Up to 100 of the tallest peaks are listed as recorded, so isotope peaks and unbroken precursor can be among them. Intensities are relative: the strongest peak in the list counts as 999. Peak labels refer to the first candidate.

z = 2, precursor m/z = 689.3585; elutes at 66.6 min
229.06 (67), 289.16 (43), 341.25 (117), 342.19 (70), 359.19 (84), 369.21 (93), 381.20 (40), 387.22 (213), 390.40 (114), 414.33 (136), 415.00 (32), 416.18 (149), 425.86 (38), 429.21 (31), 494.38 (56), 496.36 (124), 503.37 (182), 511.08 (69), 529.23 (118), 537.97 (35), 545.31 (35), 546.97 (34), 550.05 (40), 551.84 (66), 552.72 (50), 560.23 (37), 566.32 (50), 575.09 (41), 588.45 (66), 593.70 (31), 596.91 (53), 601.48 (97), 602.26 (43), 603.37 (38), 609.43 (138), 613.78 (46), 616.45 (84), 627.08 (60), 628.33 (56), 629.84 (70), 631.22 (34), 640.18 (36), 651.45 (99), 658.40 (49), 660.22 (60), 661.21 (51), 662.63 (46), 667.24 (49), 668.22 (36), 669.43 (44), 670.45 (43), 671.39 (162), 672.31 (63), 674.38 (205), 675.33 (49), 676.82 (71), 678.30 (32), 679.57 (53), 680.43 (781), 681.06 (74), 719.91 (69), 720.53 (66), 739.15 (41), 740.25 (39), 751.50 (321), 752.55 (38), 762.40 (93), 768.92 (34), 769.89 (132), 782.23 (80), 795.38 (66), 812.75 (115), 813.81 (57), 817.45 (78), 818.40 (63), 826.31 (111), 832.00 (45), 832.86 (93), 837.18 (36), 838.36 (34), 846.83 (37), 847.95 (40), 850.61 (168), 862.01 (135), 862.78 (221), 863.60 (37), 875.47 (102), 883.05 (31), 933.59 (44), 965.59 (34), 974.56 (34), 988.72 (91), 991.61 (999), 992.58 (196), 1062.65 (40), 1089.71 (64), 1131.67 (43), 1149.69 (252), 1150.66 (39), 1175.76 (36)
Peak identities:
m/z 229.06: b2
m/z 359.19: a4
m/z 369.21: b4-H2O
m/z 381.20: y3
m/z 387.22: b4
m/z 494.38: y4
m/z 496.36: y8²⁺
m/z 609.43: y5
m/z 680.43: p-H2O²⁺
m/z 751.50: b7-H2O
m/z 752.55: b7-H2O 13C
m/z 795.38: y6
m/z 974.56: y8-NH3
m/z 991.61: y8
m/z 992.58: y8 13C
m/z 1131.67: y10-H2O
m/z 1149.69: y10
m/z 1150.66: y10 13C
Best hit: VEGTPVWDIFSK - 0.99
PTMs: none; Calculated mass: 1376.6976 Da; Mass error: +3.5 ppm; Share of listed intensity explained: 39%; Backbone bonds with an ion: 6 of 11; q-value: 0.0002; Stretches of unproven order: V1-E2, G3-T4, P5-V6, F10-K12

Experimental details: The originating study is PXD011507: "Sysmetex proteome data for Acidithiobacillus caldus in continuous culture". The sample was sourced from Acidithiobacillus caldus. Reference proteome of the acidophilic sulfur-oxidising bacterium Acidithiobacillus caldus grown axenically in continuous culture, part of a biomining project studying planktonic and biofilm cells of single and mixed acidophile cultures on chalcopyrite. Sample conditions: strain: DSM 8584; genome: GCF_000175575.2; setting: axenic continuous culture, 38 °C; medium: Mackintosh basal salt medium with 5 mM potassium tetrathionate, pH 2.0. The digesting enzyme was trypsin. Instrument and fragmentation method: LTQ Orbitrap Elite, CID. Fragments were measured at unit resolution, so match them within 0.5 m/z.